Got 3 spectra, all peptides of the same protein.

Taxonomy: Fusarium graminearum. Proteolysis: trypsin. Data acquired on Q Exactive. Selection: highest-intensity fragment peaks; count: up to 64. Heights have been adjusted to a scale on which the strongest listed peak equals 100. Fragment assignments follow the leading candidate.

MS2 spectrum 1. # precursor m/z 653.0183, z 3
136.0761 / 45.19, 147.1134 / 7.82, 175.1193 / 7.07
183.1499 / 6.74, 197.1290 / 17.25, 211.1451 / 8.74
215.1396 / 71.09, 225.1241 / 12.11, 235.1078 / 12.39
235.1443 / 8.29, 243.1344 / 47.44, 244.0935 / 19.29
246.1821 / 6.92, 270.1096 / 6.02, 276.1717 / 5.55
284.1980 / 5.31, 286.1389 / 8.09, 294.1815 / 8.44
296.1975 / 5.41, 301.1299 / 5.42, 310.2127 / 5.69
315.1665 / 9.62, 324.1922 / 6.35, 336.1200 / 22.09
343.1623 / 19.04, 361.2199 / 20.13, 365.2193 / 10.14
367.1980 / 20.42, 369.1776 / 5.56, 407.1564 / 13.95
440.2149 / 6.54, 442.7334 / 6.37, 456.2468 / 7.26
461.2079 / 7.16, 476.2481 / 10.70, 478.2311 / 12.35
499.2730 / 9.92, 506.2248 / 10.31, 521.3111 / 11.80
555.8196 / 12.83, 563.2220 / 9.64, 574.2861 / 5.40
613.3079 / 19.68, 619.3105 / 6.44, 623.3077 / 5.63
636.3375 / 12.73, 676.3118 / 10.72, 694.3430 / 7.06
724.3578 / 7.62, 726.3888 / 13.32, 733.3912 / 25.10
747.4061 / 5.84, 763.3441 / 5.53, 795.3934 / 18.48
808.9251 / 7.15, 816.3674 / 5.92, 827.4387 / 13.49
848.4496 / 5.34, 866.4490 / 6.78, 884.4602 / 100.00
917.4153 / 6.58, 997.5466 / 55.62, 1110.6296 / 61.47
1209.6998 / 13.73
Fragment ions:
- 175.1193: y1 +R
- 361.2199: y3 +SV
- 476.2481: y4 +D
- 613.3079: y5 +H
- 726.3888: y6 +L
- 827.4387: y7 +T
- 884.4602: y8 +G
- 442.7334: y8²⁺
- 997.5466: y9 +L
- 499.2730: y9²⁺
- 1110.6296: y10 +L
- 555.8196: y10²⁺
- 1209.6998: y11 +V
- 243.1344: b2 +EL
- 866.4490: y8-H2O
- 225.1241: b2-H2O
- 324.1922: b3-H2O
- 215.1396: a2
- 244.0935: internal-GDA
- 284.1980: internal-AVL
- 286.1389: internal-DAV
- 336.1200: internal-YGD
- 343.1623: internal-GDAV
- 407.1564: internal-YGDA
- 136.0761: imm Y
Shortlist:
1) ELVYGDAVLLGTLHDSVR (99%)

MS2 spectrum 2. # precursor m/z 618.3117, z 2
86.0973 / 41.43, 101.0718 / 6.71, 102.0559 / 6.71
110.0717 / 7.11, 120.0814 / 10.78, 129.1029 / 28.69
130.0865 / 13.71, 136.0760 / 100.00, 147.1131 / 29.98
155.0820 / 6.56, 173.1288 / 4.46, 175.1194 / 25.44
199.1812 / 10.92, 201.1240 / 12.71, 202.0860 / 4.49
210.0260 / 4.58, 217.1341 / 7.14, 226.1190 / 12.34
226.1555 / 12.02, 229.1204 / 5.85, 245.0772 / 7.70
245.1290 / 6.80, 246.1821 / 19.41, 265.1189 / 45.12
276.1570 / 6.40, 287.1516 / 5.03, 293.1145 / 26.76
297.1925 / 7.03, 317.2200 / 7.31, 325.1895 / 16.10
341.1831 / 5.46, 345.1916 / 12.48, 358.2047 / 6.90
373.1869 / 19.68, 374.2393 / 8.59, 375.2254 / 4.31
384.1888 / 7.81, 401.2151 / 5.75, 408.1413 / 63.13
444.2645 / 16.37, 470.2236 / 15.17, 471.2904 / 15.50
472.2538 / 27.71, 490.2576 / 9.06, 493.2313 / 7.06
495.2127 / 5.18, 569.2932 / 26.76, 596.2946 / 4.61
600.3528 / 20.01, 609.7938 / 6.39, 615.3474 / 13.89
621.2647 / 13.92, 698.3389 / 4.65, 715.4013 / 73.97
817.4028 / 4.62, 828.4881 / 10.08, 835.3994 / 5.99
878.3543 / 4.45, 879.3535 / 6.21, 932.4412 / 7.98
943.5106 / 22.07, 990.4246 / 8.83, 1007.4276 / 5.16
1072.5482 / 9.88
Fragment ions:
- 147.1131: y1 +K
- 246.1821: y2 +V
- 375.2254: y3 +E
- 490.2576: y4 +D
- 715.4013: y6 +PK
- 358.2047: y6²⁺
- 828.4881: y7 +I
- 943.5106: y8 +D
- 1072.5482: y9 +E
- 293.1145: b2 +YE
- 408.1413: b3 +D
- 129.1029: y1-H2O
- 130.0865: y1-NH3
- 265.1189: a2
- 609.7938: precursor-NH3²⁺
- 201.1240: internal-DI-CO
- 226.1555: internal-PK
- 229.1204: internal-DI
- 245.0772: internal-ED
- 341.1831: internal-PKD
- 470.2236: internal-PKDE
- 569.2932: internal-PKDEV
- 86.0973: imm L/I
- 102.0559: imm E
- 136.0760: imm Y
Shortlist:
1) YEDIPKDEVK (99%)

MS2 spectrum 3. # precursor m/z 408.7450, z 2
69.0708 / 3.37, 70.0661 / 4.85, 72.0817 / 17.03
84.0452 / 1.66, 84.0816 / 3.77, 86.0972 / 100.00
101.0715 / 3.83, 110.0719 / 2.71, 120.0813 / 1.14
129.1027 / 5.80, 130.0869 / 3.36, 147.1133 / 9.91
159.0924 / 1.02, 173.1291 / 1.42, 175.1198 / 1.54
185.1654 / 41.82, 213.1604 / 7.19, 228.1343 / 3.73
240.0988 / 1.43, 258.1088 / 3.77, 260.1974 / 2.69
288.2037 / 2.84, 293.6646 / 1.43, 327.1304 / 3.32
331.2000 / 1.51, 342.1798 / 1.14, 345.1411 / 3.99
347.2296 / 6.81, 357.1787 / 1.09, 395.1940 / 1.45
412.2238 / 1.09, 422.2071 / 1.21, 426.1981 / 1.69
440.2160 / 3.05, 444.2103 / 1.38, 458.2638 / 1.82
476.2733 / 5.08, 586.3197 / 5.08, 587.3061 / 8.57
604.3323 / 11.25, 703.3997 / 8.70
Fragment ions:
- 147.1133: y1 +K
- 260.1974: y2 +I
- 347.2296: y3 +S
- 476.2733: y4 +E
- 604.3323: y5 +Q
- 703.3997: y6 +V
- 213.1604: b2 +IV
- 129.1027: y1-H2O
- 130.0869: y1-NH3
- 458.2638: y4-H2O
- 586.3197: y5-H2O
- 587.3061: y5-NH3
- 293.6646: y5-H2O²⁺
- 185.1654: a2
- 228.1343: internal-VQ
- 240.0988: internal-QE-H2O
- 258.1088: internal-QE
- 327.1304: internal-QES-H2O
- 345.1411: internal-QES
- 357.1787: internal-VQE
- 444.2103: internal-VQES
- 72.0817: imm V
- 84.0452: imm E-H2O
- 84.0816: imm K-NH3
- 86.0972: imm L/I
- 101.0715: imm Q
Shortlist:
1) IVQESIK (99%)

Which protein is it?
N-acetyltransferase domain-containing protein (FUG_LOCUS511895, A0A4E9EJI1, Gibberella zeae).

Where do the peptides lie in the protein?
IVQESIK (295-301), ELVYGDAVLLGTLHDSVR (309-326), YEDIPKDEVK (350-359).

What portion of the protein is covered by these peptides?
Sequence coverage is 7% (35 of 498 residues).